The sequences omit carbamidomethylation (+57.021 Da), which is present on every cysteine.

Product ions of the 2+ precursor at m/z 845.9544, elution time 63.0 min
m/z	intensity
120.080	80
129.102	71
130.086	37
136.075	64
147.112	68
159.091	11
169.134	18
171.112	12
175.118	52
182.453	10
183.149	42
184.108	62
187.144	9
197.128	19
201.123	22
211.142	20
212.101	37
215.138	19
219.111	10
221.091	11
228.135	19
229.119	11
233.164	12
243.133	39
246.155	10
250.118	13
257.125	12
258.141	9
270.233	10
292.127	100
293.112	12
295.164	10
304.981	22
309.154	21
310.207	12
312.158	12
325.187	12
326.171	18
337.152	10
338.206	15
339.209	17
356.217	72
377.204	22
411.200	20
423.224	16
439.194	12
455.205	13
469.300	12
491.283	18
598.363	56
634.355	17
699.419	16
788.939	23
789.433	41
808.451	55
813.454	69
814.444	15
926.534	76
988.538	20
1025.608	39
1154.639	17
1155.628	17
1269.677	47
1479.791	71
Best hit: NPPIDEVINTPGVVAR
Match confidence: firm
Modified residues: none
Elemental formula: C74H123N21O24
Monoisotopic mass: 1689.9050 Da
Error: -6.3 ppm
Intensity explained: 40%
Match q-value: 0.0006
Taxon: Mus musculus
Precursor neutral mass: 1689.894 Da
Cleavage: one end was not made by the enzyme
Residues whose order the peaks leave open: P11-V14
Fragment matches:
120.080	80	?
129.102	71	?
130.086	37	?
136.075	64	?
147.112	68	?
159.091	11	?
169.134	18	?
171.112	12	?
175.118	52	y1
182.453	10	?
183.149	42	?
184.108	62	a2
187.144	9	?
197.128	19	?
201.123	22	?
211.142	20	?
212.101	37	b2
215.138	19	?
219.111	10	?
221.091	11	?
228.135	19	?
229.119	11	?
233.164	12	?
243.133	39	?
246.155	10	y2
250.118	13	?
257.125	12	?
258.141	9	?
270.233	10	?
292.127	100	b3-NH3
293.112	12	?
295.164	10	?
304.981	22	?
309.154	21	b3
310.207	12	?
312.158	12	?
325.187	12	?
326.171	18	internal-PID
337.152	10	?
338.206	15	?
339.209	17	?
356.217	72	?
377.204	22	?
411.200	20	?
423.224	16	internal-PPID
439.194	12	?
455.205	13	?
469.300	12	?
491.283	18	?
598.363	56	y6
634.355	17	?
699.419	16	y7
788.939	23	y15++
789.433	41	?
808.451	55	?
813.454	69	y8
814.444	15	?
926.534	76	y9
988.538	20	?
1025.608	39	y10
1154.639	17	y11
1155.628	17	?
1269.677	47	y12
1479.791	71	y14

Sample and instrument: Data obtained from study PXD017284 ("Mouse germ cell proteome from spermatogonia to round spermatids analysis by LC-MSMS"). Sample species: Mus musculus. Experimental condition: material: male germ cells; fraction: fraction 2. For digestion, trypsin was used. Instrument: Q Exactive HF, HCD.